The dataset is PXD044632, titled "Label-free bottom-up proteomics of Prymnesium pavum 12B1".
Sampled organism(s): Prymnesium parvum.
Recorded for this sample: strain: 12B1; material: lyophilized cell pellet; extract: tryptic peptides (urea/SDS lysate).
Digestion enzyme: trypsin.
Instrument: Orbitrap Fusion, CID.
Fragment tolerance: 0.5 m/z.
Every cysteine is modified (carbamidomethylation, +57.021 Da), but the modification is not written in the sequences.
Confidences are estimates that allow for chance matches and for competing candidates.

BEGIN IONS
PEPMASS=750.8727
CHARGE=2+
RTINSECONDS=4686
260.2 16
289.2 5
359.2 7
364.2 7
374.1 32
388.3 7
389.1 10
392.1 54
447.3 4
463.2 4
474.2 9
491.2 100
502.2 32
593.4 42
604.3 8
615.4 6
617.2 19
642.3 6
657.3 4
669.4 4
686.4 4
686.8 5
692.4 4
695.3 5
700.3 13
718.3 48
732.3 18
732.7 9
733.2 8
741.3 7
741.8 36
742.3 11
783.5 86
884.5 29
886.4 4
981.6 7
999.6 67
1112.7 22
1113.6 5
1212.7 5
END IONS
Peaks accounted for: {"289.2": "y2", "388.3": "y3", "615.4": "y5", "686.4": "y6", "783.5": "y7", "392.1": "y7^2", "884.5": "y8", "999.6": "y9", "1112.7": "y10", "686.8": "y12^2", "260.2": "b3", "389.1": "b4", "617.2": "b6", "718.3": "b7", "886.4": "b9", "1113.6": "b11", "1212.7": "b12", "669.4": "y6-NH3", "700.3": "b7-H2O", "474.2": "a5", "502.2": "b5 or y4", "741.8": "prec-H2O^2"}
Sequence: AGMEIDTPALNVNR (almost certain, 99%)
PTMs: none
Precursor error: -6.2 ppm
Explained intensity: 63%
Bond coverage: 10 of 13
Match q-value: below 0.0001
Protein: Uncharacterized protein (AB1Y20_002845, A0AB34JAB4)
Observed mass: 1499.731 Da
Order not fixed by the main ion series: A1-G2, L10-N11, N13-R14